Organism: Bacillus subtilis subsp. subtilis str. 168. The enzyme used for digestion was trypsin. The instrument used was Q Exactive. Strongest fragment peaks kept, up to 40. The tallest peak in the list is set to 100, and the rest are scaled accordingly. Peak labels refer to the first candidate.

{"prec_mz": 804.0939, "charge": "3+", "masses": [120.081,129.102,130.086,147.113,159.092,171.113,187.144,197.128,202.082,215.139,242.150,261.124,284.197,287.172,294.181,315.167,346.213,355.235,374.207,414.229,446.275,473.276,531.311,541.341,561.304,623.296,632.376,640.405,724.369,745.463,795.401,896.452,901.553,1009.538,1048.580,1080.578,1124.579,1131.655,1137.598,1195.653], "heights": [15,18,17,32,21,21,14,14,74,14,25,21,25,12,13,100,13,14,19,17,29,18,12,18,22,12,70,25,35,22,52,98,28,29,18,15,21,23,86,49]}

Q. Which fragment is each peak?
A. [(129.102, "y1-H2O"), (130.086, "y1-NH3"), (147.113, "y1"), (159.092, "imm(W)"), (171.113, "b2"), (187.144, "int IT-CO"), (197.128, "int IT-H2O"), (215.139, "int IT"), (242.150, "int GLA"), (284.197, "b3"), (355.235, "b4"), (446.275, "y3"), (561.304, "y4"), (724.369, "y5"), (795.401, "y6"), (896.452, "y7"), (1009.538, "y8"), (1080.578, "y9"), (1137.598, "y10")]

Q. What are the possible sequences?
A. IGLAGTSMGGITTLGALTAYDWIK [99%]

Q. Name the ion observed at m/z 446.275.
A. The ion at m/z 446.275 is y3, corresponding to the last 3 residues (WIK), charge 1+.

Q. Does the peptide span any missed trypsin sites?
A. Zero missed sites.

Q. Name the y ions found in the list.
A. y1, y3, y4, y5, y6, y7, y8, y9 and y10.